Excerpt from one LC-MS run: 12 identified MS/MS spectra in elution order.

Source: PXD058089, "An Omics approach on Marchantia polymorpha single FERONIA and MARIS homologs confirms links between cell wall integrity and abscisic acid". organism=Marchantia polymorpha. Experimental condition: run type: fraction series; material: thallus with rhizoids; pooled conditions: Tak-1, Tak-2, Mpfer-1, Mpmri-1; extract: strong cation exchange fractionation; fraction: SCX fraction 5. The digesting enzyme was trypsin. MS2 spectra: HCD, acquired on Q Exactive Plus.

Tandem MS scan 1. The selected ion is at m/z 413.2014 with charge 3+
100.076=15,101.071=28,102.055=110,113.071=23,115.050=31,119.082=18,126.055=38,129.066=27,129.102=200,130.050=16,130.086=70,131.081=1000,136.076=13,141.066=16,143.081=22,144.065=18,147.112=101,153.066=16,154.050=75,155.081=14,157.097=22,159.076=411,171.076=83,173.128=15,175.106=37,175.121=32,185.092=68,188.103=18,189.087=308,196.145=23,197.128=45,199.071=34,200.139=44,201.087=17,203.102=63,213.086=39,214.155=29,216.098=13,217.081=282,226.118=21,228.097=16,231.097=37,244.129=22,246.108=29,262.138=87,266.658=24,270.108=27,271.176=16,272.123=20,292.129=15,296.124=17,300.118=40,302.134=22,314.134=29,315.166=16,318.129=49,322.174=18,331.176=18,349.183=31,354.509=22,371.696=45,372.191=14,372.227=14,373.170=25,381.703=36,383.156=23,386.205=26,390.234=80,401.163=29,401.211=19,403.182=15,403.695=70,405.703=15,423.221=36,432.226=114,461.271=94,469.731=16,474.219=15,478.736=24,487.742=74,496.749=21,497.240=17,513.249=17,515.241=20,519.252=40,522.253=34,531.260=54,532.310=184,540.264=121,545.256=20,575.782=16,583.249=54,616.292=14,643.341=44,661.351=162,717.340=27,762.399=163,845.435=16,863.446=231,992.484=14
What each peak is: y1 147.112; y2 262.138; y3 390.234; y4 461.271; y5 532.310; y5^2 266.658; y6 661.351; y6^2 331.176; y7 762.399; y7^2 381.703; y8 863.446; y8^2 432.226; y9 992.484; y9^2 496.749; y10^2 540.264; y11^2 575.782; b2 159.076; b3 246.108; y1-H2O 129.102; y1-NH3 130.086; y2-H2O 244.129; y3-H2O 372.227; y6-H2O 643.341; y6-H2O^2 322.174; y8-H2O 845.435; y8-H2O^2 423.221; y9-H2O^2 487.742; y10-H2O^2 531.260; b2-H2O 141.066; b3-H2O 228.097; a2 131.081; int(AA) 143.081; int(TT-CO) 175.106; int(TT-H2O) 185.092; int(SE-CO) 189.087; int(SE-H2O) 199.071; int(AK) 200.139; int(EA) 201.087; int(TT) 203.102; int(ET-H2O) 213.086; int(SE) 217.081; int(ET) 231.097; int(AAK) 271.176; int(EAA) 272.123; int(SET-H2O) 300.118; int(TEA) 302.134; int(AKD) 315.166; int(SET) 318.129; int(TEAA) 373.170; int(AAKD) 386.205; int(TTEA) 403.182; E immonium 102.055
Ranking:
* SASETTEAAKDK | 0.99
Error: -0.8 ppm | Share of listed intensity explained: 79% | Bond coverage: 11 of 11

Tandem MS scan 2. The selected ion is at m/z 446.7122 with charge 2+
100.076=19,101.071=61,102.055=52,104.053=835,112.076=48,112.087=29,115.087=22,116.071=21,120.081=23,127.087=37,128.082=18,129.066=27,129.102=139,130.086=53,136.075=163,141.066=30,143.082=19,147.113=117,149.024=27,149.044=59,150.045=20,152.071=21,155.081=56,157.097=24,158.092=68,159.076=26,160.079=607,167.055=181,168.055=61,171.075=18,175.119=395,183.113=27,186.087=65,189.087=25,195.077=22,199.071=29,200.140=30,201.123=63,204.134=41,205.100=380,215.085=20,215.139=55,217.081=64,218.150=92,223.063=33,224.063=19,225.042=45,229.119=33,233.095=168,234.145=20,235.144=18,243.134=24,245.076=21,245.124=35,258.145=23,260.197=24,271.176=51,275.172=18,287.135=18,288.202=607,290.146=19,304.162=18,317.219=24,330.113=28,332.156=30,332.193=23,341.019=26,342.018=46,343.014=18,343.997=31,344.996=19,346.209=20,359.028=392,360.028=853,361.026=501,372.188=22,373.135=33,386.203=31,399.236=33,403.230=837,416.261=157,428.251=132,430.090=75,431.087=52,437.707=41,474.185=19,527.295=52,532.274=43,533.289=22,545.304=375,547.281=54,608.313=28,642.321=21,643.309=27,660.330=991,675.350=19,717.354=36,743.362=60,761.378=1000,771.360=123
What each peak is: y1 175.119; y2 288.202; y3 416.261; y4 545.304; y5 660.330; y6 761.378; b2 233.095; y1-NH3 158.092; y2-NH3 271.176; y3-NH3 399.236; y4-H2O 527.295; y5-H2O 642.321; y5-NH3 643.309; y6-H2O 743.362; y6-H2O^2 372.188; b2-H2O 215.085; b3-H2O 330.113; a2 205.100; parent-H2O^2 437.707; int(TD-CO) 189.087; int(TD-H2O) 199.071; int(TD) 217.081; int(DE) 245.076; int(DEQ) 373.135; int(TDEQ) 474.185; Q immonium 101.071; E immonium 102.055; M immonium 104.053; R-NH3 immonium 112.087
Ranking:
* MTDEQLR | 0.99
Error: -2.4 ppm | Share of listed intensity explained: 49% | Bond coverage: 6 of 6

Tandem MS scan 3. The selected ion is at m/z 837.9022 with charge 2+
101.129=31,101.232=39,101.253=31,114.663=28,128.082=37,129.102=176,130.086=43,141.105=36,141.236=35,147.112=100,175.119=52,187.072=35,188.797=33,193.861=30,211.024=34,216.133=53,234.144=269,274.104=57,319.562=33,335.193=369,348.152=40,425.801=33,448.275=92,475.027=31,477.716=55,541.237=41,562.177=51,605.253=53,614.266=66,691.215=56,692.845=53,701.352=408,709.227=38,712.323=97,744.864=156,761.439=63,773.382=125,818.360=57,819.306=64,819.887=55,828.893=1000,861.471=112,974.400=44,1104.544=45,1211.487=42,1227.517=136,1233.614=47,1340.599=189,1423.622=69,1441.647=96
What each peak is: y1 147.112; y2 234.144; y3 335.193; y4 448.275; y7 861.471; y9 1104.544; y10 1233.614; y12^2 701.352; y13^2 744.864; y14^2 773.382; b2 187.072; b3 274.104; b11 1227.517; b11^2 614.266; b12 1340.599; b13 1441.647; y1-H2O 129.102; y1-NH3 130.086; y2-H2O 216.133; y12-NH3^2 692.845; b10-NH3^2 541.237; b11-H2O^2 605.253; b13-H2O 1423.622; b13-H2O^2 712.323; parent-H2O^2 828.893
Ranking:
* EGSPAEQDRQEITSK | 0.99
Error: +2.5 ppm | Share of listed intensity explained: 79% | Bond coverage: 10 of 14

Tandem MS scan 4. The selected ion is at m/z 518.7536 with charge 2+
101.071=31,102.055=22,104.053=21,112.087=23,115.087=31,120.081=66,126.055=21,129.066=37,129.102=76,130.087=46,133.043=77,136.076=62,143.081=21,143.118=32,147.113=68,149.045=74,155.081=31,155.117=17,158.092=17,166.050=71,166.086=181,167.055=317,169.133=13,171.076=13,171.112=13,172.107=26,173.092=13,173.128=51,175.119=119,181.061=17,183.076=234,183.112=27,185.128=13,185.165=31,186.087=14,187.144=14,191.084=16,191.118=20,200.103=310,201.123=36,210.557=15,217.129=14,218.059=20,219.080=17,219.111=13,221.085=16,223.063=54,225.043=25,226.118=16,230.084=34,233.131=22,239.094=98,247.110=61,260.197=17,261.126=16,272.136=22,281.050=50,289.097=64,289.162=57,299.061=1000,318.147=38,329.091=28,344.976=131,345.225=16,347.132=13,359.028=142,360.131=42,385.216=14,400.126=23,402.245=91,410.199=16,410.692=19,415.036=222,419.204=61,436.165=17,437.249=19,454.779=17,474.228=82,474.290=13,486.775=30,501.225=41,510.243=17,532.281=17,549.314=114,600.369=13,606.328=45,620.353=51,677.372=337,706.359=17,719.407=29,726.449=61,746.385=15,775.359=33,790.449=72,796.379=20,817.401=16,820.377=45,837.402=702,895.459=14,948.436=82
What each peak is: y1 175.119; y2 289.162; y3 402.245; y4 549.314; y5 620.353; y6 677.372; y7 837.402; y7^2 419.204; b2 200.103; b3 360.131; y1-NH3 158.092; y2-NH3 272.136; y3-NH3 385.216; y7-NH3 820.377; y7-NH3^2 410.692; y8-NH3 948.436; b2-NH3 183.076; b4-NH3 400.126; a2 172.107; parent-NH3^2 510.243; int(C(cam)GA) 289.097; int(C(cam)GAF) 436.165; Q immonium 101.071; R-NH3 immonium 112.087; F immonium 120.081; C(cam) immonium 133.043
Ranking:
* AQC(cam)GAFLNR | 0.99
Error: +0.6 ppm | Share of listed intensity explained: 40% | Bond coverage: 7 of 8

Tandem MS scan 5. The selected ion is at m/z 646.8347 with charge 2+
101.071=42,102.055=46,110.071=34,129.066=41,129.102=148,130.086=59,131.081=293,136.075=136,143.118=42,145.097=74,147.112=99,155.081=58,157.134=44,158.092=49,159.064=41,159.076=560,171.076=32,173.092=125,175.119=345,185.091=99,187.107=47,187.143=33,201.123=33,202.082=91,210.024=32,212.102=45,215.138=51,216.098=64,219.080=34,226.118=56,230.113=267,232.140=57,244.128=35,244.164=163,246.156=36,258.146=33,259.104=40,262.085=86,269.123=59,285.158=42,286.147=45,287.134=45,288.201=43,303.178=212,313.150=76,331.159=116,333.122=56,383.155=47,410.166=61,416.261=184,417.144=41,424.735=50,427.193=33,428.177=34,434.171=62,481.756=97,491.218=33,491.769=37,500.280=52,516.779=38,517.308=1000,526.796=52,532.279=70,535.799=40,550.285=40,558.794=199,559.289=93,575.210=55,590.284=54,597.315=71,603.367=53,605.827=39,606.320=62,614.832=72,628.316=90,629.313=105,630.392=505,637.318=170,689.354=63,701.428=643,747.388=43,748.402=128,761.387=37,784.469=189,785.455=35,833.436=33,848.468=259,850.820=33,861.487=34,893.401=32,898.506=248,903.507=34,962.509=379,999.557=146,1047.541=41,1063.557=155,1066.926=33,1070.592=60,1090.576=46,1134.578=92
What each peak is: y1 175.119; y2 303.178; y3 416.261; y4 517.308; y5 630.392; y6 701.428; y7 848.468; y7^2 424.735; y8 962.509; y8^2 481.756; y9 1063.557; y9^2 532.279; y10 1134.578; b2 159.076; b3 230.113; b4 331.159; y1-NH3 158.092; y2-NH3 286.147; y4-NH3 500.280; y7-CH4SO 784.469; y8-CH4SO 898.506; y9-CH4SO 999.557; y10-CH4SO 1070.592; y10-H2O^2 558.794; y10-NH3^2 559.289; b3-H2O 212.102; b4-H2O 313.150; b5-H2O 427.193; b5-NH3 428.177; b6-NH3 575.210; a2 131.081; parent-CH4SO^2 614.832; int(AT-CO) 145.097; int(AT-H2O) 155.081; int(AT) 173.092; int(IT-CO) 187.143; int(IT) 215.138; int(TN) 216.098; int(M(ox)A) 219.080; int(AAT-H2O) 226.118; int(AAT) 244.128; int(NM(ox)) 262.085; int(ATN-H2O) 269.123; int(ATN) 287.134; int(NM(ox)A) 333.122; int(ATNM(ox)) 434.171; Q immonium 101.071
Ranking:
* SAATNM(ox)AITLQR | 0.99
Error: -0.5 ppm | Share of listed intensity explained: 71% | Bond coverage: 10 of 11

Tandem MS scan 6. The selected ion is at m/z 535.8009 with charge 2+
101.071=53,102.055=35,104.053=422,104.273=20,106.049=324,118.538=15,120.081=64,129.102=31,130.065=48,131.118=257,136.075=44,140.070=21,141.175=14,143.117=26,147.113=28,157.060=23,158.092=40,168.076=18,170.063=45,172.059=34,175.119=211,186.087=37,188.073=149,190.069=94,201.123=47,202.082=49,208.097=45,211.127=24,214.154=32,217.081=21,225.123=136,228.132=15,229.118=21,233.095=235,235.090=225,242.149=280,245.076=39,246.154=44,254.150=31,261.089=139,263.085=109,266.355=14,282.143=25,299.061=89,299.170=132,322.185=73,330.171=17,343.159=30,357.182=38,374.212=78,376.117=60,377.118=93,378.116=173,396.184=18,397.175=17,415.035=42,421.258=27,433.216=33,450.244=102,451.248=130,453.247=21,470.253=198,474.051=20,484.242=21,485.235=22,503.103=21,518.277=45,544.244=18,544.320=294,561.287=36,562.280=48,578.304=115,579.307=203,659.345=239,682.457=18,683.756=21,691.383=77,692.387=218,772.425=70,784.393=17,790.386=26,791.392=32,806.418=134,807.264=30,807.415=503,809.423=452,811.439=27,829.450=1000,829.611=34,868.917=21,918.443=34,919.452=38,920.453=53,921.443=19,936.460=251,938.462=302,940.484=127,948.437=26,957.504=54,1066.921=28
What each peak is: y1 175.119; y2 246.154; y3 374.212; y5 544.320; y6 659.345; y6^2 330.171; y7 772.425; y8 829.450; y9 957.504; b2 242.149; b3 299.170; y1-NH3 158.092; y3-NH3 357.182; y8-H2O 811.439; y9-NH3 940.484; y9-H2O^2 470.253; b2-NH3 225.123; b3-NH3 282.143; a2 214.154; int(GLDG) 343.159; Q immonium 101.071
Ranking:
* IQGLDGIQAR | 0.99
Error: -0.7 ppm | Share of listed intensity explained: 32% | Bond coverage: 8 of 9

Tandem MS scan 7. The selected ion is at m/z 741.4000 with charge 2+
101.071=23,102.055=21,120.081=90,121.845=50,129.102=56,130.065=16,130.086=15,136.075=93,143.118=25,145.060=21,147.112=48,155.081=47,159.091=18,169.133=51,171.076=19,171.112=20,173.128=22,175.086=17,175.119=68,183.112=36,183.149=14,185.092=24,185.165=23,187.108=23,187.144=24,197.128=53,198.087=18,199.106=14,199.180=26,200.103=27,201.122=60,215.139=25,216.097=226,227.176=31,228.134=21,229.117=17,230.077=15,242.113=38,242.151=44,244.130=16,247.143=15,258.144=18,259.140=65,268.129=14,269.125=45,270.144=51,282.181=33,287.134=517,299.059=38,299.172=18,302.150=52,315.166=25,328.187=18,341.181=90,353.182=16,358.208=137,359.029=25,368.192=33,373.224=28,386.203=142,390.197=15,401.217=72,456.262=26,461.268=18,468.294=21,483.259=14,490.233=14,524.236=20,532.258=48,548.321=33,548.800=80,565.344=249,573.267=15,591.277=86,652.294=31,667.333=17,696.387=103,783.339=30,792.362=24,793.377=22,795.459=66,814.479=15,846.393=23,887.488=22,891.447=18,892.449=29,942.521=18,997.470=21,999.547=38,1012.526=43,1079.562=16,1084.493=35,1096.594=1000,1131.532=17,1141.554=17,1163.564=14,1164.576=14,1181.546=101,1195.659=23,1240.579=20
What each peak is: y1 175.119; y4 468.294; y5 565.344; y6 696.387; y7 795.459; y8 942.521; y9 999.547; y10 1096.594; y10^2 548.800; y11 1195.659; b2 145.060; b3 216.097; b4 287.134; b5 386.203; b6 483.259; y5-NH3 548.321; y10-NH3 1079.562; b3-H2O 198.087; b4-H2O 269.125; b5-H2O 368.192; a4 259.140; a5 358.208; int(AV-CO) 143.118; int(PG) 155.081; int(VP-CO) 169.133; int(AV) 171.112; int(VP) 197.128; int(GAA) 200.103; int(AAV) 242.151; int(FV) 247.143; int(GAAV) 299.172; int(PGF) 302.150; int(VPGF) 401.217; int(PGFVM) 532.258; F immonium 120.081
Ranking:
* SGAAVPGFVMPPPVR | 0.99
Error: -0.4 ppm | Share of listed intensity explained: 65% | Bond coverage: 11 of 14

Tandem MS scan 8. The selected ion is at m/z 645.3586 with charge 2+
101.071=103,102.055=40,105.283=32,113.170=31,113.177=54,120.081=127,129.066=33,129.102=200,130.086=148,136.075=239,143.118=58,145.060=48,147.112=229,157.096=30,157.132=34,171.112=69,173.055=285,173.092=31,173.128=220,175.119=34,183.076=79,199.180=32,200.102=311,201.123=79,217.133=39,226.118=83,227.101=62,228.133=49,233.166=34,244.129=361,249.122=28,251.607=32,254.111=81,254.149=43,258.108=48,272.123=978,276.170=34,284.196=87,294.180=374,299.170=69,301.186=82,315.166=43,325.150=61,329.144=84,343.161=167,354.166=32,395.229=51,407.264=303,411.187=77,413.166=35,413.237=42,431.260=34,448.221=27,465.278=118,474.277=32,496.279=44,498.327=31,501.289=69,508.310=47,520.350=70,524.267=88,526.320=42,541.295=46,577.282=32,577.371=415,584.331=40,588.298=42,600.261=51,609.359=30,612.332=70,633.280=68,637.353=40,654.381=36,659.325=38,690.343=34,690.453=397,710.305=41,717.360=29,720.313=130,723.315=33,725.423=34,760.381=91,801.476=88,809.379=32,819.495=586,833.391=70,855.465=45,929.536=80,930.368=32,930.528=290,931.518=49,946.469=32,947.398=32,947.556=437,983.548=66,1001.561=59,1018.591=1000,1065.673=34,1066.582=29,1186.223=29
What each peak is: y1 147.112; y2 294.180; y3 407.264; y4 520.350; y5 577.371; y6 690.453; y7 819.495; y8 947.556; y8^2 474.277; y9 1018.591; b2 173.055; b3 272.123; b4 343.161; b6 600.261; y1-H2O 129.102; y1-NH3 130.086; y2-H2O 276.170; y8-H2O 929.536; y8-NH3 930.528; y8-H2O^2 465.278; y9-NH3 1001.561; y9-NH3^2 501.289; b3-H2O 254.111; b4-H2O 325.150; a2 145.060; a3 244.129; a4 315.166; int(VA-CO) 143.118; int(GV) 157.096; int(VA) 171.112; int(AQ) 200.102; int(GVA) 228.133; int(QE) 258.108; int(LGL) 284.196; int(VAQ) 299.170; int(AQE) 329.144; int(ELGL) 413.237; Q immonium 101.071; E immonium 102.055; F immonium 120.081
Ranking:
* DGVAQELGLLFK | 0.99
Error: -0.0 ppm | Share of listed intensity explained: 72% | Bond coverage: 10 of 11

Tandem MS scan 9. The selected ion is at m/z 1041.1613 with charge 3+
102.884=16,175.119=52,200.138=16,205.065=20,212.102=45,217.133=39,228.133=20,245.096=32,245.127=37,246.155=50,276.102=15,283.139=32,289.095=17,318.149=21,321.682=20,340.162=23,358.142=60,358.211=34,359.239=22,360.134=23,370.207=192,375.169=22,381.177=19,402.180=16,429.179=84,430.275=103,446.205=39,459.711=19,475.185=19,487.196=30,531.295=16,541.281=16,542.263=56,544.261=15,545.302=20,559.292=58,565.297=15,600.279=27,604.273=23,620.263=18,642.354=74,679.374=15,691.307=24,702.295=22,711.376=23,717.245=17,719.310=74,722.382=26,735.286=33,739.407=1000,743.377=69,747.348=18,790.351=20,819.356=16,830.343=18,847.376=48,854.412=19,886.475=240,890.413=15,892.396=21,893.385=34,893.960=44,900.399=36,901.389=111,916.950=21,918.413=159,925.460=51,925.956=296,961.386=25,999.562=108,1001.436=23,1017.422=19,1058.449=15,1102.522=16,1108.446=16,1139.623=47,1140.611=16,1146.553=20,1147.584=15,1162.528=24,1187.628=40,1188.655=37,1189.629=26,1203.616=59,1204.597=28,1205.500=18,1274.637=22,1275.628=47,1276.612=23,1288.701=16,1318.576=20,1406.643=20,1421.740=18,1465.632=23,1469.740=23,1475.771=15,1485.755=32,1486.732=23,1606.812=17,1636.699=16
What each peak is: y1 175.119; y2 246.155; y3 359.239; y4 430.275; y5 545.302; y6 642.354; y6^2 321.682; y7 739.407; y7^2 370.207; y8 886.475; y9 999.562; y11 1203.616; y14 1485.755; y14^2 743.377; y20^2 1102.522; b2 228.133; b3 375.169; b4 446.205; b5 559.292; b7 847.376; b8 918.413; b10 1162.528; b11 1275.628; b12 1406.643; b14 1636.699; y7-NH3 722.382; y11-CH4SO 1139.623; y14-CH4SO 1421.740; y14-CH4SO^2 711.376; b3-NH3 358.142; b4-NH3 429.179; b5-H2O 541.281; b5-NH3 542.263; b6-NH3 702.295; b7-NH3 830.343; b8-CH4SO 854.412; b8-H2O 900.399; b8-NH3 901.389; a2 200.138; a5 531.295; a8 890.413; int(GM(ox)) 205.065; int(PN) 212.102; int(PF-CO) 217.133; int(PF) 245.127; int(AGM(ox)) 276.102; int(PNA) 283.139; int(C(cam)Q) 289.095; int(VM(ox)A) 318.149; int(PNAG) 340.162; int(PFL) 358.211; int(C(cam)QA) 360.134; int(PPDA) 381.177; int(LC(cam)Q) 402.180; int(LMDD) 475.185; int(PNAGM(ox)) 487.196; int(PPDAIA) 565.297; int(PNAGM(ox)L) 600.279; int(PFLMD) 604.273
Ranking:
* QVM(ox)ALC(cam)QAPFLMDDPNAGM(ox)LFPPDAIAR | 0.99
Error: +2.5 ppm | Share of listed intensity explained: 74% | Bond coverage: 20 of 27

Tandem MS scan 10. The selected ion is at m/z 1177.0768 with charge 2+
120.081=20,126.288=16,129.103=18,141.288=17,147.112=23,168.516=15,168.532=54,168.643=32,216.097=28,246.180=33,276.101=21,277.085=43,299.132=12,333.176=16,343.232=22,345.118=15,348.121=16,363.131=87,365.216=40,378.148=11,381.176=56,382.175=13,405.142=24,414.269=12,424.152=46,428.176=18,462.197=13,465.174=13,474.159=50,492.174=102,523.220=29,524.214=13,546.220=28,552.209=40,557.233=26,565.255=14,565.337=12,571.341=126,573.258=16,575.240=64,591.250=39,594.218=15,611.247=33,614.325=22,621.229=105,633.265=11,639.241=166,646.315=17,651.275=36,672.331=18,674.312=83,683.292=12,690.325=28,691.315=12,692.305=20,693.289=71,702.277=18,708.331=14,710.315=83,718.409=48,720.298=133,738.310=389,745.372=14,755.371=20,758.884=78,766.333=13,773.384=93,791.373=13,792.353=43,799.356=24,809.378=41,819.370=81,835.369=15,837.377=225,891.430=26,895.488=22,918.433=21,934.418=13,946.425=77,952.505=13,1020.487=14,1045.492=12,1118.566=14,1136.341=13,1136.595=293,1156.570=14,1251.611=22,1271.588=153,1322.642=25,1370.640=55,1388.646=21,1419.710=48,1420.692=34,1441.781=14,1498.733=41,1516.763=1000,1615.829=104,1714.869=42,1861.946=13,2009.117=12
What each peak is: y1 147.112; y2 246.180; y5 571.341; y6 718.409; y8 952.505; y10 1136.595; y11 1251.611; y13 1419.710; y14 1516.763; y14^2 758.884; y15 1615.829; b3 216.097; b4 363.131; b5 492.174; b6 639.241; b7 738.310; b8 837.377; y1-H2O 129.103; b4-CH4SO 299.132; b4-H2O 345.118; b5-CH4SO 428.176; b5-H2O 474.159; b6-CH4SO 575.240; b6-H2O 621.229; b7-CH4SO 674.312; b7-H2O 720.298; b8-CH4SO 773.384; b8-H2O 819.370; a6 611.247; a7 710.315; a8 809.378; int(GAM(ox)) 276.101; int(M(ox)E) 277.085; int(AM(ox)E) 348.121; int(VPPA) 365.216; int(PPAD) 381.176; int(SFF) 382.175; int(GAM(ox)E) 405.142; int(M(ox)EF) 424.152; int(M(ox)EFV) 523.220; int(PPADPS) 565.255; F immonium 120.081
Ranking:
* SGAM(ox)EFVVPPADPSSFFPIDVK | 0.99
Error: +1.8 ppm | Share of listed intensity explained: 73% | Bond coverage: 14 of 21

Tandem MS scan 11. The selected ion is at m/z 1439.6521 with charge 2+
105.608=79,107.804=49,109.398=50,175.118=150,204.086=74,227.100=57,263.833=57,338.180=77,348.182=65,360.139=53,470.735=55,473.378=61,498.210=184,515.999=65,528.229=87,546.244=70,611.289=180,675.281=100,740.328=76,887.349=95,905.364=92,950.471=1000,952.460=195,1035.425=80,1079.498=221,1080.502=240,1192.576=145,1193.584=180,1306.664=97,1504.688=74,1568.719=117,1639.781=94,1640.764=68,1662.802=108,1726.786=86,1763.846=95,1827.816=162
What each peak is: y1 175.118; y2 338.180; y3 498.210; y4 611.289; y5 740.328; y7 950.471; y8 1079.498; y9 1192.576; b5 546.244; b6 675.281; b8 905.364; b5-H2O 528.229; b8-H2O 887.349; int(EP) 227.100; int(TEE) 360.139; y8 isotope 1080.502; y9 isotope 1193.584
Ranking:
* SDITEEETFTSADM(ox)ILEPLELC(cam)YR | 0.90
Error: -1.4 ppm | Share of listed intensity explained: 63% | Bond coverage: 11 of 23

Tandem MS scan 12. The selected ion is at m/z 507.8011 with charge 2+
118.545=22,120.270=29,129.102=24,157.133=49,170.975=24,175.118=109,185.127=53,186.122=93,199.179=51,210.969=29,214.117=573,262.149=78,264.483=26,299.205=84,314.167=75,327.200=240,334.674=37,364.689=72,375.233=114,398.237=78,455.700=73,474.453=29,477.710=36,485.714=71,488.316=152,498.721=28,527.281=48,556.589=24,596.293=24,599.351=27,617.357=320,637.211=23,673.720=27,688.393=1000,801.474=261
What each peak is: y1 175.118; y4 488.316; y5 617.357; y6 688.393; b4 327.200; b5 398.237; b6 527.281; y5-H2O 599.351; a4 299.205
Ranking:
* VAGVAEVTIR | 0.90
Error: +0.7 ppm | Share of listed intensity explained: 51% | Bond coverage: 4 of 9